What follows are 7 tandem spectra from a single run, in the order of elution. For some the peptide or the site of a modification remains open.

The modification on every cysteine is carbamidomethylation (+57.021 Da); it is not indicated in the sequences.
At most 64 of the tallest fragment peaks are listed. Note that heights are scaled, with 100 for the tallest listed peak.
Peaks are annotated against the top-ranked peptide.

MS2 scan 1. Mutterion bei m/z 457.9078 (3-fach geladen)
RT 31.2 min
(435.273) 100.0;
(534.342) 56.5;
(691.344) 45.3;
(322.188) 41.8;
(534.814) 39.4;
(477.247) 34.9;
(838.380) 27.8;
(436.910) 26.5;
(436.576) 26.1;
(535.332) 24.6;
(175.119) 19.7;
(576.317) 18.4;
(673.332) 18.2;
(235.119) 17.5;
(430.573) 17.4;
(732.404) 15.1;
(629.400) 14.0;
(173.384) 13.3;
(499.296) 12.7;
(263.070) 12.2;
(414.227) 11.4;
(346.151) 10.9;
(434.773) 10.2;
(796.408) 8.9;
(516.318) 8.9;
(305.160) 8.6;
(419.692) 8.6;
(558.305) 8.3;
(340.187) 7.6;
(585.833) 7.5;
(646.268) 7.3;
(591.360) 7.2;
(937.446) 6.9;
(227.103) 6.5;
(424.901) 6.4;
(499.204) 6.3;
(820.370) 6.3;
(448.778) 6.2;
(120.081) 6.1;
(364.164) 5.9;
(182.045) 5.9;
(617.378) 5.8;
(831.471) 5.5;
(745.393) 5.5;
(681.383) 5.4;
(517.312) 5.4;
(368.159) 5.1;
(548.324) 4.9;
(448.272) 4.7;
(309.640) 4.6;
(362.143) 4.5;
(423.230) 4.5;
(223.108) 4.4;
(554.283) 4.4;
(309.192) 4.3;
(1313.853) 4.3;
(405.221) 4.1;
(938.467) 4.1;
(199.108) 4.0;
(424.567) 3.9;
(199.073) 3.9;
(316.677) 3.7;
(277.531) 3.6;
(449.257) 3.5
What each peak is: 175.119 y1+ +R | 322.188 y2+ +F | 435.273 y3+ +I | 534.342 y4+ +V | 681.383 y5+ +M(ox) | 796.408 y6+ +D | 235.119 b2+ +HP | 364.164 b3+ +E | 477.247 b4+ +L | 576.317 b5+ +V | 691.344 b6+ +D | 838.380 b7+ +M(ox) | 419.692 b7++ | 937.446 b8+ +V | 305.160 y2-NH3+ | 517.312 y4-NH3+ | 617.378 y5-CH4SO+ | 732.404 y6-CH4SO+ | 831.471 y7-CH4SO+ | 346.151 b3-H2O+ | 558.305 b5-H2O+ | 673.332 b6-H2O+ | 820.370 b7-H2O+ | 548.324 a5+ | 436.576 prec-CH4SO+++ | 199.108 int PE-CO | 227.103 int PE | 263.070 int DM(ox) | 340.187 int PEL | 554.283 int PELVD | 120.081 immonium F | 436.910 prec-CH4SO+++ M+1
Potential peptides:
#1 HPELVDM(ox)VIFR [99%]
Elemental formula: C62H98N16O17S | Precursor error: -0.1 ppm | Share of listed intensity explained: 68% | Observed mass: 1370.702 Da

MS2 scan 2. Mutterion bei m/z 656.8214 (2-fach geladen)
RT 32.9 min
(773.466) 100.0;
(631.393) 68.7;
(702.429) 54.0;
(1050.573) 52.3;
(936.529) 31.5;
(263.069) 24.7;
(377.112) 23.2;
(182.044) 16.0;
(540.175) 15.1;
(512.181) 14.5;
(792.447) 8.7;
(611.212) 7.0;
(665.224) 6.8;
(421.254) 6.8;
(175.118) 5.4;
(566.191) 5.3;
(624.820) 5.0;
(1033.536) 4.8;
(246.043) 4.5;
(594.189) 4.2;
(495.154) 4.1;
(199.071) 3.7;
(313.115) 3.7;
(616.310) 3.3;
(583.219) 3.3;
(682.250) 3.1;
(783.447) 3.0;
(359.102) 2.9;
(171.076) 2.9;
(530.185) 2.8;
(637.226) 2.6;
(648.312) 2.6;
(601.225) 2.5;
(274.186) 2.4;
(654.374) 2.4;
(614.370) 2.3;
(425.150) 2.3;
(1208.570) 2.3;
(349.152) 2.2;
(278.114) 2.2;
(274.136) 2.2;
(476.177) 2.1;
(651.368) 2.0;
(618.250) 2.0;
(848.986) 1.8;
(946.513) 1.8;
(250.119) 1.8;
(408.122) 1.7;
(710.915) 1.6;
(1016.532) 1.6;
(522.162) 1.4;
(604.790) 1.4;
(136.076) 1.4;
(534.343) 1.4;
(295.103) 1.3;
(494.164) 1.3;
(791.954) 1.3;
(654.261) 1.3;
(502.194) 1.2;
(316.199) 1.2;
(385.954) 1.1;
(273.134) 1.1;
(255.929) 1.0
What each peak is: 175.118 y1+ +R | 274.186 y2+ +V | 421.254 y3+ +F | 534.343 y4+ +I | 631.393 y5+ +P | 316.199 y5++ | 702.429 y6+ +A | 773.466 y7+ +A | 936.529 y8+ +Y | 1050.573 y9+ +N | 263.069 b2+ +DM(ox) | 377.112 b3+ +N | 540.175 b4+ +Y | 611.212 b5+ +A | 682.250 b6+ +A | 614.370 y5-NH3+ | 199.071 b2-CH4SO+ | 313.115 b3-CH4SO+ | 359.102 b3-H2O+ | 476.177 b4-CH4SO+ | 522.162 b4-H2O+ | 594.189 b5-NH3+ | 618.250 b6-CH4SO+ | 665.224 b6-NH3+ | 512.181 a4+ | 583.219 a5+ | 624.820 prec-CH4SO++ | 648.312 prec-NH3++ | 250.119 int NY-CO | 278.114 int NY | 349.152 int NYA | 425.150 int M(ox)NY | 136.076 immonium Y
Potential peptides:
#1 DM(ox)NYAAPIFVR [99%]
Elemental formula: C59H89N15O17S | Precursor error: +0.1 ppm | Share of listed intensity explained: 84% | Observed mass: 1311.628 Da

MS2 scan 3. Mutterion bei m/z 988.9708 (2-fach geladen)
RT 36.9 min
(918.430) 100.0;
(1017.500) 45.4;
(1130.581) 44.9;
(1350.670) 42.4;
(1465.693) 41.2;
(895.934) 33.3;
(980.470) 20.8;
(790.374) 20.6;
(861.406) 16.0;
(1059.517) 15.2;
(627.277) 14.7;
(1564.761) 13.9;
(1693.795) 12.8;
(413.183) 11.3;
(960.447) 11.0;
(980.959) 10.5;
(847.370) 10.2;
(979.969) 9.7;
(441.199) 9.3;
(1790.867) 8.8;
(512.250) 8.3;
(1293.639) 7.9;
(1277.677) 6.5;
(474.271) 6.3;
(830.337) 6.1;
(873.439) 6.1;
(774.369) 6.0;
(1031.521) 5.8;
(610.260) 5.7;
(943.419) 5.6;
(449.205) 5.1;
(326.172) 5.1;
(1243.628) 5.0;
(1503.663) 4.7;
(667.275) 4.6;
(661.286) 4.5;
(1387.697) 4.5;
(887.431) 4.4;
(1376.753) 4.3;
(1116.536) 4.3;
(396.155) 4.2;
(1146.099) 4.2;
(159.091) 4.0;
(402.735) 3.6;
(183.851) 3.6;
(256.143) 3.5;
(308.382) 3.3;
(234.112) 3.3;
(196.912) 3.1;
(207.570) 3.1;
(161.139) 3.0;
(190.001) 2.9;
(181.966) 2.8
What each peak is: 474.271 y4+ | 790.374 y7+ +SND | 861.406 y8+ +A | 918.430 y9+ +G | 1017.500 y10+ +V | 1130.581 y11+ +L | 1293.639 y12+ +Y | 1350.670 y13+ +G | 1465.693 y14+ +D | 1564.761 y15+ +V | 1693.795 y16+ +E | 1790.867 y17+ +P | 895.934 y17++ | 413.183 b3+ +WPE | 512.250 b4+ +V | 627.277 b5+ +D | 847.370 b7+ +GY | 960.447 b8+ +L | 1059.517 b9+ +V | 1116.536 b10+ +G | 1503.663 b14+ | 774.369 y15-NH3++ | 256.143 a2+ | 1031.521 a9+ | 979.969 prec-H2O++ | 980.470 prec-NH3++ | 326.172 int PEV | 441.199 int PEVD | 449.205 int DGYL | 661.286 int PEVDGY | 159.091 immonium W
Potential peptides:
#1 WPEVDGYLVGASNDEVAR [99%]
Elemental formula: C87H129N23O30 | Precursor error: -0.3 ppm | Share of listed intensity explained: 85% | Observed mass: 1975.927 Da

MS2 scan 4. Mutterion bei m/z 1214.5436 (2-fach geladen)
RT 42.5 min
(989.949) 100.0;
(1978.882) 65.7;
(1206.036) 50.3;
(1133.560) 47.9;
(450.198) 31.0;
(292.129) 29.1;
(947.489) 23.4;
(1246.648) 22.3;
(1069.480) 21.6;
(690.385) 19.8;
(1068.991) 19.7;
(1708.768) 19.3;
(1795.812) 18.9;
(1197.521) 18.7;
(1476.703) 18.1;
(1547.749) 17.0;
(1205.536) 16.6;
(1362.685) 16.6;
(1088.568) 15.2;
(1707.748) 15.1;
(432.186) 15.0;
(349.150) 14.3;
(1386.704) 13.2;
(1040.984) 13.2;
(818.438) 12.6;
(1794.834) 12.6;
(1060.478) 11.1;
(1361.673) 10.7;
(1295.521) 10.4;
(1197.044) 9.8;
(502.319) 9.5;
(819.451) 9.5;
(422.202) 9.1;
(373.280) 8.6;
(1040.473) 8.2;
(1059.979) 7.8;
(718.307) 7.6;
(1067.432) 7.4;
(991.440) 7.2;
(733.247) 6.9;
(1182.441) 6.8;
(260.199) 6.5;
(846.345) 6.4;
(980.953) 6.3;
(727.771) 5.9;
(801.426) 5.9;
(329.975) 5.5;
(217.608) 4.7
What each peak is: 260.199 y2+ +LK | 373.280 y3+ +I | 502.319 y4+ +E | 690.385 y6+ +GM | 818.438 y7+ +Q | 947.489 y8+ +E | 1133.560 y9+ +W | 1246.648 y10+ +I | 1361.673 y11+ +D | 1476.703 y12+ +D | 1547.749 y13+ +A | 1707.748 y14+ +C | 1978.882 y17+ +PSS | 989.949 y17++ | 1040.473 y18++ +T | 1068.991 y19++ +G | 292.129 b2+ +YQ | 349.150 b3+ +G | 450.198 b4+ +T | 1182.441 b11+ | 1295.521 b12+ +I | 801.426 y7-NH3+ | 980.953 y17-H2O++ | 1059.979 y19-H2O++ | 1060.478 y19-NH3++ | 432.186 b4-H2O+ | 422.202 a4+ | 1205.536 prec-H2O++ | 1206.036 prec-NH3++ | 1040.984 y18++ M+1 | 1362.685 y11+ M+1
Potential peptides:
#1 YQGTPSSCADDIWEQGMEILK [99%]
Elemental formula: C104H158N26O37S2 | Precursor error: +0.2 ppm | Share of listed intensity explained: 77% | Observed mass: 2427.073 Da

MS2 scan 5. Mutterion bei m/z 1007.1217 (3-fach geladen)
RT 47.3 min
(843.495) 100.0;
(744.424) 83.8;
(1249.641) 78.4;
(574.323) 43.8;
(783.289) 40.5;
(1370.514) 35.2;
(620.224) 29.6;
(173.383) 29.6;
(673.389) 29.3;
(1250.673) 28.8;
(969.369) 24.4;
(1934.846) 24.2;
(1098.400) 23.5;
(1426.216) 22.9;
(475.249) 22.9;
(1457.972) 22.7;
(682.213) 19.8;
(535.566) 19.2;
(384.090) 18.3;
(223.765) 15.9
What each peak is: 475.249 y4+ | 574.323 y5+ +V | 673.389 y6+ +V | 744.424 y7+ +A | 843.495 y8+ +V | 1249.641 y11+ +DQY | 620.224 b5+ | 783.289 b6+ +Y | 969.369 b7+ +W | 1098.400 b8+ +E | 1370.514 b11+ +SNA
Potential peptides:
#1 DLM(ox)EDYWESNATADLDQYVAVVQEAK [90%]
Elemental formula: C131H195N31O49S | Precursor error: -0.3 ppm | Share of listed intensity explained: 72% | Observed mass: 3018.343 Da

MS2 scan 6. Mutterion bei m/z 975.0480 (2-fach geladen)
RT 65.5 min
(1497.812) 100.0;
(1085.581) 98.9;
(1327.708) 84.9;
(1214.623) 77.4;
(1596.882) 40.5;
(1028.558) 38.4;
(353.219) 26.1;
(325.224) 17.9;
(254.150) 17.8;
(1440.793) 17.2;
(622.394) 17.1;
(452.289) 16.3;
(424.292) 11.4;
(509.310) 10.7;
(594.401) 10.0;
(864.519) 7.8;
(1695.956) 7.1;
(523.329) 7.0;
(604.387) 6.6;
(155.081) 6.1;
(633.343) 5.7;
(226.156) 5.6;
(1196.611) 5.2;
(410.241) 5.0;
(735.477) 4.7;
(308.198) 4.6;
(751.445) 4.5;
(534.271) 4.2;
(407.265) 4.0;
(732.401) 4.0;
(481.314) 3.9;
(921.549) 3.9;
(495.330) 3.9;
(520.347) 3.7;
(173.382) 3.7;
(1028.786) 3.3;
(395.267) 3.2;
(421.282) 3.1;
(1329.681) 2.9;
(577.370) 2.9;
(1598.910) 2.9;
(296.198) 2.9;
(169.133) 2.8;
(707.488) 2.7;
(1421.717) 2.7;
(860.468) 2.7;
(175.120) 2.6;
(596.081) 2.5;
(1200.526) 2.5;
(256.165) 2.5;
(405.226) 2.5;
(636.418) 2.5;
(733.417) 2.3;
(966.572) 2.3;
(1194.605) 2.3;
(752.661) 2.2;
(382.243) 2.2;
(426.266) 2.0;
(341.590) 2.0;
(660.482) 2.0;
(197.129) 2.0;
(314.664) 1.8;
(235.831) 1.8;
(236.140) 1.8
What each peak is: 175.120 y1+ +R | 405.226 y3+ +MV | 534.271 y4+ +E | 633.343 y5+ +V | 860.468 y7+ +QV | 1028.558 y9+ +PA | 1085.581 y10+ +G | 1214.623 y11+ +E | 1327.708 y12+ +I | 1440.793 y13+ +I | 1497.812 y14+ +G | 1596.882 y15+ +V | 1695.956 y16+ +V | 155.081 b2+ +GP | 254.150 b3+ +V | 353.219 b4+ +V | 452.289 b5+ +V | 509.310 b6+ +G | 622.394 b7+ +I | 735.477 b8+ +I | 864.519 b9+ +E | 921.549 b10+ +G | 1196.611 y11-H2O+ | 236.140 b3-H2O+ | 604.387 b7-H2O+ | 226.156 a3+ | 325.224 a4+ | 424.292 a5+ | 481.314 a6+ | 594.401 a7+ | 707.488 a8+ | 169.133 int PV-CO | 197.129 int PV | 256.165 int VVG | 296.198 int PVV | 395.267 int PVVV
Potential peptides:
#1 GPVVVGIIEGPAQVVEMVR [99%]
Elemental formula: C87H149N23O25S | Precursor error: -0.1 ppm | Share of listed intensity explained: 89% | Observed mass: 1948.081 Da

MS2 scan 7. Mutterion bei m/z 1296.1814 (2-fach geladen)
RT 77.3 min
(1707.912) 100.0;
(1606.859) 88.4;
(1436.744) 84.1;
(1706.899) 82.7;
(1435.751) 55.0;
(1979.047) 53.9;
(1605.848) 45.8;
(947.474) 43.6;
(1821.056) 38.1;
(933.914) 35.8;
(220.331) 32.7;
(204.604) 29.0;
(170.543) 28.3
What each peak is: 947.474 y9+ | 1435.751 y13+ | 1605.848 y15+ +GI | 1706.899 y16+ +T | 1436.744 y13+ M+1 | 1606.859 y15+ M+1 | 1707.912 y16+ M+1
Potential peptides:
#1 EALASAAGTLTGIFELVSELVADASR [60%]
#2 something unlisted [40%]
Observed mass: 2590.348 Da

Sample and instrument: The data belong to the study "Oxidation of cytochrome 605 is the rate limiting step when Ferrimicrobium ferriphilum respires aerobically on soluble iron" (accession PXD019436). The specimen is from Ferrimicrobium acidiphilum DSM 19497. Proteins were proteolysed with trypsin. Instrument: Orbitrap Fusion; fragmentation: HCD.